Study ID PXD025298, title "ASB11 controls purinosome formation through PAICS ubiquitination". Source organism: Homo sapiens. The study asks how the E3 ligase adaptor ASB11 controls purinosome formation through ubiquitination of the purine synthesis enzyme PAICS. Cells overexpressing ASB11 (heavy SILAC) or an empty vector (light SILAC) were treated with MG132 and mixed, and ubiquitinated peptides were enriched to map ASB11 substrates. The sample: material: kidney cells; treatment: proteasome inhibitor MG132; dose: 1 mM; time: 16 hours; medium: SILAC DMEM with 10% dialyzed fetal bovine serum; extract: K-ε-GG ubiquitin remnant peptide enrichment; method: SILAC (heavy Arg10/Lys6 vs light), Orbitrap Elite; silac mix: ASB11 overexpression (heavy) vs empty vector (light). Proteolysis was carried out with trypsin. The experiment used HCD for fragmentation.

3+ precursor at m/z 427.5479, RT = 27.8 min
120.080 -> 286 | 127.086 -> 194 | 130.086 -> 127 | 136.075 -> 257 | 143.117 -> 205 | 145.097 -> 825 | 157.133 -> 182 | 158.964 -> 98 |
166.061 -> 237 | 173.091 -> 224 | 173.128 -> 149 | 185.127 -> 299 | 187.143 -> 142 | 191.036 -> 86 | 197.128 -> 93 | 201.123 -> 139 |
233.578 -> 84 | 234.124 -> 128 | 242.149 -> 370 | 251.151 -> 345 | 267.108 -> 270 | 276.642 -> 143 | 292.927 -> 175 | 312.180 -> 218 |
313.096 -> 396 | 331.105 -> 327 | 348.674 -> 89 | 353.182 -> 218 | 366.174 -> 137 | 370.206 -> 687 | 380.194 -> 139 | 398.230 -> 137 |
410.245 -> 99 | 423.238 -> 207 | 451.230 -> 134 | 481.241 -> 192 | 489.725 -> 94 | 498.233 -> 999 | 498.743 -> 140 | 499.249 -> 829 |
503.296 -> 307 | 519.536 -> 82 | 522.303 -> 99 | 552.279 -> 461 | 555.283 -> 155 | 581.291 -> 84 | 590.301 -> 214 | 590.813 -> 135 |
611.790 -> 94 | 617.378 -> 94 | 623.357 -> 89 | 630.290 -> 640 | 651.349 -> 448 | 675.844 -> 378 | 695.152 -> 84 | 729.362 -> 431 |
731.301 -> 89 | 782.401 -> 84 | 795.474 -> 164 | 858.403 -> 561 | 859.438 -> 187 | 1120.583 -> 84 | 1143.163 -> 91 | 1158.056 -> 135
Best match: TAIHEVMEQGR[Label:13C(6)15N(4)]
Confidence: confident, 99%
Not ruled out: none in contention
Precursor mass error: +0.0 ppm | Intensity explained: 61% | Backbone bonds with an ion: 10 of 10 | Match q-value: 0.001 | Measured neutral mass: 1279.622 Da
Assignments:
ion	m/z
a2+	145.097
b2+	173.091
y1+	185.127
y2+	242.149
int IH	251.151
int HE	267.108
b5++	276.642
y3-NH3+	353.182
int HEV	366.174
y3+	370.206
int IHE	380.194
b4+	423.238
int AIHE	451.230
y4-H2O+	481.241
y8-NH3++	489.725
y8++	498.233
y8++ M+1	498.743
y4+	499.249
b5+	552.279
y10-H2O++	581.291
y10++	590.301
y10++ M+1	590.813
a6+	623.357
y5+	630.290
b6+	651.349
y6+	729.362
y7+	858.403